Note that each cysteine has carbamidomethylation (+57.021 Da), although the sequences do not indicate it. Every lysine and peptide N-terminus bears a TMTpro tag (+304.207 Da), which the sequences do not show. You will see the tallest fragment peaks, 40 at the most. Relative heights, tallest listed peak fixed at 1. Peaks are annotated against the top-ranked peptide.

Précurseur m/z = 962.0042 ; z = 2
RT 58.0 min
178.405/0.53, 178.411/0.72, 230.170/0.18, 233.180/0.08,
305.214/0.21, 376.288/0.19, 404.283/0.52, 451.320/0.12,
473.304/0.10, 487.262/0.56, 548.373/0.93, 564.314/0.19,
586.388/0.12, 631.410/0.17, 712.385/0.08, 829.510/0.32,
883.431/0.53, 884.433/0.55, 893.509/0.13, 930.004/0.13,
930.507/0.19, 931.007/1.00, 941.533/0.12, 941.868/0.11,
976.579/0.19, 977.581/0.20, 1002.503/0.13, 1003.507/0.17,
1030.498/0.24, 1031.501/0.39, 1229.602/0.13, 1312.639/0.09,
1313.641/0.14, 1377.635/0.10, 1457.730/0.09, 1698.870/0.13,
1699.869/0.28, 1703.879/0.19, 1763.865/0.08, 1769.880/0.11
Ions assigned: 451.32: y1 +K | 548.37: y2 +P | 893.51: y5 +PTM(+15.99) | 404.28: b1 +V | 564.31: b2 +C | 883.43: b5 +FGD | 1030.50: b6 +F | 631.41: y3-64 | 829.51: y5-64 | 976.58: y6-64 | 376.29: a1 | 1002.50: a6 | 930.00: precursor-64^2+ | 305.21: cleaved tag | 884.43: b5 13C | 930.51: precursor-64^2+ 13C | 977.58: y6-64 13C
Best candidate: VCFGDFPTM(+15.99)PK (0.99)
Theoretical neutral mass: 1921.9927 Da
Error: +0.6 ppm
Share of listed intensity explained: 47%
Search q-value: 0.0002
Source protein: Zinc phosphodiesterase ELAC protein 2 (ELAC2, Q9BQ52)
Protein positions: 752-762
Measured neutral mass: 1921.994 Da
Stretches of unproven order: F3-D5, P7-M9

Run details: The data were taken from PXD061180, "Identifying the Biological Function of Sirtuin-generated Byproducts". This sample is of Homo sapiens origin. Recorded for this sample: strain: HCT116; material: cell lysate; extract: soluble fraction after 48-58 °C heat gradient; multiplexed treatments: water control, O-acetyl-ADP-ribose, ADP-ribose, nicotinamide, NAD, AMP (1 mM each). Proteins were digested with trypsin. Measured on Orbitrap Fusion Lumos (HCD).